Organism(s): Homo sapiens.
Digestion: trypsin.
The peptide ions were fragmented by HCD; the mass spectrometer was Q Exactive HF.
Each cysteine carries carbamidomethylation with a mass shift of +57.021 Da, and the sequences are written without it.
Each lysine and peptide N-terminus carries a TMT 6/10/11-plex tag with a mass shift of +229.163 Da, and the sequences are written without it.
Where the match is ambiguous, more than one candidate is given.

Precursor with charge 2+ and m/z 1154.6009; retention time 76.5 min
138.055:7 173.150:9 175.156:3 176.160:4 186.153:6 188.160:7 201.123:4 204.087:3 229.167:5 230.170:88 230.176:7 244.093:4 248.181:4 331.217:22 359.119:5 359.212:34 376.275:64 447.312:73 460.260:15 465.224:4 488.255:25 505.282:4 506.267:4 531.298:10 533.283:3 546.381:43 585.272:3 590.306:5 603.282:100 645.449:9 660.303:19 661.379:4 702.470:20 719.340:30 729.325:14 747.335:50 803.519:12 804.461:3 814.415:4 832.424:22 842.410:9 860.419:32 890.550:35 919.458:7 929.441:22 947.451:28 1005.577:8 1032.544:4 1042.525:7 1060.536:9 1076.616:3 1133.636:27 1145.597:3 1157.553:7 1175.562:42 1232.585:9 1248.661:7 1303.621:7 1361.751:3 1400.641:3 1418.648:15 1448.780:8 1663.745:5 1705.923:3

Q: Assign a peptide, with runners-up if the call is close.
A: EEDGSLSLDGADSTGVVAK
Posterior probability: 0.99

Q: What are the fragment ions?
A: 201.123 internal SL | 230.170 whole tag | 244.093 internal DGA | 331.217 a1 | 359.119 internal DGAD | 359.212 b1 | 376.275 y1 | 447.312 y2 | 460.260 a2 | 488.255 b2 | 546.381 y3 | 585.272 b3-H2O | 603.282 b3 | 645.449 y4 | 660.303 b4 | 702.470 y5 | 719.340 a5 | 729.325 b5-H2O | 747.335 b5 | 803.519 y6 | 832.424 a6 | 842.410 b6-H2O | 860.419 b6 | 890.550 y7 | 919.458 a7 | 929.441 b7-H2O | 947.451 b7 | 1005.577 y8 | 1032.544 a8 | 1042.525 b8-H2O | 1060.536 b8 | 1076.616 y9 | 1133.636 y10 | 1145.597 p-H2O++ | 1157.553 b9-H2O | 1175.562 b9 | 1232.585 b10 | 1248.661 y11 | 1303.621 b11 | 1361.751 y12 | 1400.641 b12-H2O | 1418.648 b12 | 1448.780 y13 | 1663.745 b15 | 1705.923 y16

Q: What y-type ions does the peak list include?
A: y1, y2, y3, y4, y5, y6, y7, y8, y9, y10, y11, y12, y13 and y16.

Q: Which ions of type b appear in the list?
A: b1, b2, b3, b4, b5, b6, b7, b8, b9, b10, b11, b12 and b15.